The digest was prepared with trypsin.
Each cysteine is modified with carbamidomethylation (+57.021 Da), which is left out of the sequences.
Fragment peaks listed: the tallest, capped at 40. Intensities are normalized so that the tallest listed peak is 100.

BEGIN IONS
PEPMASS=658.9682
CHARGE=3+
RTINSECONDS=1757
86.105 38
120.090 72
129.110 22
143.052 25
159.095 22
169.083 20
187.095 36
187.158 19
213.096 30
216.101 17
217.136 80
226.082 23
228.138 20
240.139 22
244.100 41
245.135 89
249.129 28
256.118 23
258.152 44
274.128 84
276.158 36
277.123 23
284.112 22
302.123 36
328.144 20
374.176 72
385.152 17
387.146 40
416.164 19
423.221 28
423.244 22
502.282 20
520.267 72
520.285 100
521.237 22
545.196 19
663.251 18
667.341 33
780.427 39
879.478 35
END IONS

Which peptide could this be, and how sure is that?
DWNEFEM[Oxidation]GAVLFPFEK
Confidence: 99%
Alternatives: n/a

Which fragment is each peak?
y4 = 520.29 | a2 = 274.13 | internal-PFE = 374.18 | y2-H2O = 258.15 | y6 = 780.43 | y2 = 276.16 | b2 = 302.12 | y7 = 879.48 | y5 = 667.34 | y3 = 423.22 | b2-H2O = 284.11 | internal-FPFE = 521.24 | internal-GAV = 228.14 | y4-H2O = 502.28 | b3 = 416.16 | b4 = 545.20

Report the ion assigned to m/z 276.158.
m/z 276.158 is y2: the last 2 residues (EK), charge 1+.

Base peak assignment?
m/z 520.285 is labelled y4, which refers to the last 4 residues (PFEK), charge 1+.

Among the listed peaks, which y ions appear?
y2, y3, y4, y5, y6 and y7.

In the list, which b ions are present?
b2, b3 and b4.